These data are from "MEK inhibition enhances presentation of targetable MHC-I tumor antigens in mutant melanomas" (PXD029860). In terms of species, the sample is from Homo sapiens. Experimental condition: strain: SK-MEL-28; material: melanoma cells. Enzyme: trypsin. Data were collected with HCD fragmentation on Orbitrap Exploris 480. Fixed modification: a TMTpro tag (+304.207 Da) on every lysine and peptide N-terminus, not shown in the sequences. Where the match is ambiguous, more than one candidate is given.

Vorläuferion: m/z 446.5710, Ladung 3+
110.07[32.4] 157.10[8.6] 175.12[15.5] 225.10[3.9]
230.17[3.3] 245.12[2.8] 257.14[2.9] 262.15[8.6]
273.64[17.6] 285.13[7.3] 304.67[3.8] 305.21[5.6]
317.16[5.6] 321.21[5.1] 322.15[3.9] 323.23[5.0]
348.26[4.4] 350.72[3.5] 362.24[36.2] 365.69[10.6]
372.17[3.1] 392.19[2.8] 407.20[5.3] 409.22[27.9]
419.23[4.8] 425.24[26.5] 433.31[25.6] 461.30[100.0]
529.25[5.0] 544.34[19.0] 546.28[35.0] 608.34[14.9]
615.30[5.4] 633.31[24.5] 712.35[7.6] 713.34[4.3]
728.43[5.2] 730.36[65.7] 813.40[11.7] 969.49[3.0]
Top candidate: GVM(ox)PSHFSR (secure, 99%)
Modifications: oxidation on M3
Precursor mass error: +2.2 ppm
Intensity explained: 92%
Cleavages seen: 8 of 8
Source protein: Small ribosomal subunit protein eS19 (RPS19, P39019)
Protein positions: 86-94
Organism: Homo sapiens
Peptide ends: one end was not made by the enzyme
Assignments: 110.07 is imm H | 175.12 is y1+ | 225.10 is int. SH | 245.12 is y2-NH3+ | 257.14 is int. HF-CO | 262.15 is y2+ | 273.64 is y4++ | 285.13 is int. HF | 305.21 is tag ion | 317.16 is y5++ | 322.15 is int. PSH | 362.24 is b1+ | 365.69 is y6++ | 372.17 is int. SHF | 392.19 is y3-NH3+ | 409.22 is y3+ | 425.24 is prec-CH4SO+++ | 433.31 is a2+ | 461.30 is b2+ | 529.25 is y4-NH3+ | 544.34 is b3-CH4SO+ | 546.28 is y4+ | 608.34 is b3+ | 615.30 is y5-H2O+ | 633.31 is y5+ | 712.35 is y6-H2O+ | 713.34 is y6-NH3+ | 728.43 is b5-CH4SO+ | 730.36 is y6+ | 813.40 is y7-CH4SO+